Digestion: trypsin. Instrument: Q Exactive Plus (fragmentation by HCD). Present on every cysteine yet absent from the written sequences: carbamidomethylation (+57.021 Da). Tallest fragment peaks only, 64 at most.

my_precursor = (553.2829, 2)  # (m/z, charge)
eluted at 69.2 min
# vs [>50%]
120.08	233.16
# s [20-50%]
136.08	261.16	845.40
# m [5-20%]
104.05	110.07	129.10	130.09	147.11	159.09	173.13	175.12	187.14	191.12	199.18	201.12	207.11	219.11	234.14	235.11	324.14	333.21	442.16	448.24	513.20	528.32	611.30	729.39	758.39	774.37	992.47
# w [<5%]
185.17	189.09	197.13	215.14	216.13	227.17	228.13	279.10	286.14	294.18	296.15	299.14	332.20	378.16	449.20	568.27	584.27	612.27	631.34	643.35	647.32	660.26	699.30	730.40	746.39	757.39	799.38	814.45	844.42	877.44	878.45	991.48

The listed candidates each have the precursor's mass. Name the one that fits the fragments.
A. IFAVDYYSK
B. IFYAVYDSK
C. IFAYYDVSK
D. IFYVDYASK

C

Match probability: 0.99
Assignments: imm F (120.08) | y1-H2O (129.10) | y1-NH3 (130.09) | imm Y (136.08) | y1 (147.11) | int FA-CO (191.12) | int AY-CO (207.11) | y2-H2O (216.13) | int FA (219.11) | a2 (233.16) | y2 (234.14) | int AY (235.11) | b2 (261.16) | int YD (279.10) | b3 (332.20) | y3 (333.21) | int YDV (378.16) | int YYD (442.16) | y4 (448.24) | int AYYD (513.20) | y5 (611.30) | y6 (774.37) | y7 (845.40) | y8 (992.47)